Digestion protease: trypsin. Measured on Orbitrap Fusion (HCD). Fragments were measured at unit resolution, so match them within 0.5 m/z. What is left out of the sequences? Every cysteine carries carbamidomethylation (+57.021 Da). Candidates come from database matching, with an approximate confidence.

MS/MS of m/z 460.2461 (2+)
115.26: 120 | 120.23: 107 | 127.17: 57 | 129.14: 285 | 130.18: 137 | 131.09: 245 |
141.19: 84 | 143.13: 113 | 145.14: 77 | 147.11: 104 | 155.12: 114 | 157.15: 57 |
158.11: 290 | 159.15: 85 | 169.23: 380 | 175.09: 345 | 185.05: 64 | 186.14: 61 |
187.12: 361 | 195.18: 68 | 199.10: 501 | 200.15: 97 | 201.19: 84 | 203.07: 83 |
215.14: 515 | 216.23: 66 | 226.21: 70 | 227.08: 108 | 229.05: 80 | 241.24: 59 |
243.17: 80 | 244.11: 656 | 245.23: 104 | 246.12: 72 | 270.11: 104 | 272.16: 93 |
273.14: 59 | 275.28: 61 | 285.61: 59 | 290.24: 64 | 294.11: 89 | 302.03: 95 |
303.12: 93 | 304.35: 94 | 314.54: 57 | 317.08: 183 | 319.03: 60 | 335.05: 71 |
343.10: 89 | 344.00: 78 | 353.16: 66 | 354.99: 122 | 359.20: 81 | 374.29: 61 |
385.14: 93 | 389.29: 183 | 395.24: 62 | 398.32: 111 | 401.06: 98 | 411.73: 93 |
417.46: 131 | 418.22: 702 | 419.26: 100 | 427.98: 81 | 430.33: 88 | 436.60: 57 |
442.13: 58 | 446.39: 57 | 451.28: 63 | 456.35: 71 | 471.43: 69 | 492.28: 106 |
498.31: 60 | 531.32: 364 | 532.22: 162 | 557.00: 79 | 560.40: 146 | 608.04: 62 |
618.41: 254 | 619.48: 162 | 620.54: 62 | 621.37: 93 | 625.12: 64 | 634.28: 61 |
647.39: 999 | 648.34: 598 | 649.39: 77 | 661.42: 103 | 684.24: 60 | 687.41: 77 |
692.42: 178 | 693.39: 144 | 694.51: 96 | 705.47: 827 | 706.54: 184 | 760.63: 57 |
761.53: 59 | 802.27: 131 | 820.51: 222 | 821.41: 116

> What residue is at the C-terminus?
Arginine (R)

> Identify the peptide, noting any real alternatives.
VDSSITAAR, secure, 99%

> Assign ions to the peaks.
157.15 y1-H2O
158.11 y1-NH3
175.09 y1
187.12 a2
215.14 b2
302.03 b3
317.08 y3
389.29 b4
418.22 y4
419.26 y4 isotope
531.32 y5
532.22 y5 isotope
618.41 y6
687.41 y7-H2O
705.47 y7
706.54 y7 isotope
820.51 y8
821.41 y8 isotope

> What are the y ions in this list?
y1, y3, y4, y5, y6, y7 and y8.

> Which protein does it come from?
Bifunctional purine biosynthesis protein PurH (purH, A0AAX3W8S3), residues 447 to 455.